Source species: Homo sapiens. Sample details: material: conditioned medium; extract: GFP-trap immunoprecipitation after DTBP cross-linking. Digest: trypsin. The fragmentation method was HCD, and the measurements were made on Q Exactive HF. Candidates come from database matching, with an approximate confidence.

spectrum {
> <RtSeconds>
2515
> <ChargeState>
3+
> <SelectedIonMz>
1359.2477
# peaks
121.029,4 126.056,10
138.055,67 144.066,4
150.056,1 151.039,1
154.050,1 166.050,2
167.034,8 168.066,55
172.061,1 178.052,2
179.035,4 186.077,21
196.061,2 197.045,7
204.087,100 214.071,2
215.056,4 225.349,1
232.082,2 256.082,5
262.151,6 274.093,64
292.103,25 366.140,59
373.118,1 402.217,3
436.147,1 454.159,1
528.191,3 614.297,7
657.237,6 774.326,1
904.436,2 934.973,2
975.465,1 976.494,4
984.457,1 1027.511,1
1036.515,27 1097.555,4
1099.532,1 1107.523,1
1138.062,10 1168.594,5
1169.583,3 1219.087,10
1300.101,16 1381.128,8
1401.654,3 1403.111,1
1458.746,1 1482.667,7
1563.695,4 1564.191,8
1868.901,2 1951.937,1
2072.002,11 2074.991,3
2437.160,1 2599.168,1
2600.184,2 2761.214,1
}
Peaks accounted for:
262.151: y2
402.217: b3
614.297: b5
774.326: b6
984.457: b8
1097.555: b9
1168.594: b10
138.055: ox HexNAc fragment
144.066: ox HexNAc fragment
168.066: ox HexNAc-2H2O
186.077: ox HexNAc-H2O
204.087: ox HexNAc
274.093: ox NeuAc-H2O
292.103: ox NeuAc
366.140: ox HexHexNAc
528.191: ox Hex2HexNAc
657.237: ox HexHexNAcNeuAc
934.973: Y0++
1036.515: Y1++
1138.062: Y2++
1219.087: Y3++
1300.101: Y4++
1381.128: Y5++
1868.901: Y0
2072.002: Y1
2437.160: Y3
2599.168: Y4
2761.214: Y5
373.118: int. C[+57.0215]PD
2600.184: Y4 13C
First choice: KLC[+57.0215]PDC[+57.0215]PLLAPLN[+2204.7724]DSR via the M+2 peak
Match probability: 90%
Lower-ranked matches: none in contention
Modifications: carbamidomethylation on C3, carbamidomethylation on C6 and an N-glycan of composition HexNAc4Hex5NeuAc2 on N13; Molecular formula: C163H269N29O86S2; Theoretical neutral mass: 4072.7009 Da; Cleavages seen: 7 of 15; Protein: Alpha-2-HS-glycoprotein (AHSG, P12763); Protein positions: 144-159; Species: Bos taurus; Observed mass: 4074.721 Da (M+2 peak)